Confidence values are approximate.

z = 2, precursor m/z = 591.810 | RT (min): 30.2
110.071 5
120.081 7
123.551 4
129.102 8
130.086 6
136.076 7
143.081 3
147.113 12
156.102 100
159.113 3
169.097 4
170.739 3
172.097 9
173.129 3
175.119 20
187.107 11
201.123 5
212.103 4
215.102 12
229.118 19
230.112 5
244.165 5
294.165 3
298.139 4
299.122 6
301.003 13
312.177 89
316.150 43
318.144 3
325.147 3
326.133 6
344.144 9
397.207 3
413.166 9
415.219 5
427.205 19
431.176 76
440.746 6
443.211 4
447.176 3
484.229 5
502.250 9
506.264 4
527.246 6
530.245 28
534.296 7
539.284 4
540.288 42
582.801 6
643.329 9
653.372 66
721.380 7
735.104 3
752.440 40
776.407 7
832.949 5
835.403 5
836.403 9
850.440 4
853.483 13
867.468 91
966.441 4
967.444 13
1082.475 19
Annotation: [(110.071, "imm H"), (175.119, "y1"), (187.107, "int. DV-CO"), (201.123, "int. ID-CO"), (215.102, "int. DV"), (229.118, "int. ID"), (294.165, "y2-H2O"), (298.139, "b2-H2O"), (299.122, "b2-NH3"), (312.177, "y2"), (316.150, "b2"), (413.166, "b3-H2O"), (415.219, "int. K[Lactyl]DV"), (427.205, "y3"), (431.176, "b3"), (502.250, "a4"), (530.245, "b4"), (534.296, "y8²⁺"), (540.288, "y4"), (582.801, "precursor-H2O²⁺"), (643.329, "b5"), (653.372, "y5"), (752.440, "y6"), (850.440, "y7-NH3"), (867.468, "y7")]
Best hit: DK[Lactyl]DVIIDHR
Reliability: fairly high, 90%
Chemical formula: C50H83N15O18
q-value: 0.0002

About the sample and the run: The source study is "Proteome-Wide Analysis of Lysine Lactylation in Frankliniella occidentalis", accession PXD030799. The sample material stems from Frankliniella sp. BIOUG14947-G11. Experimental condition: material: whole insect; extract: anti-lactyllysine immunoaffinity enrichment. For digestion, trypsin was used. Setup: Q Exactive HF, HCD.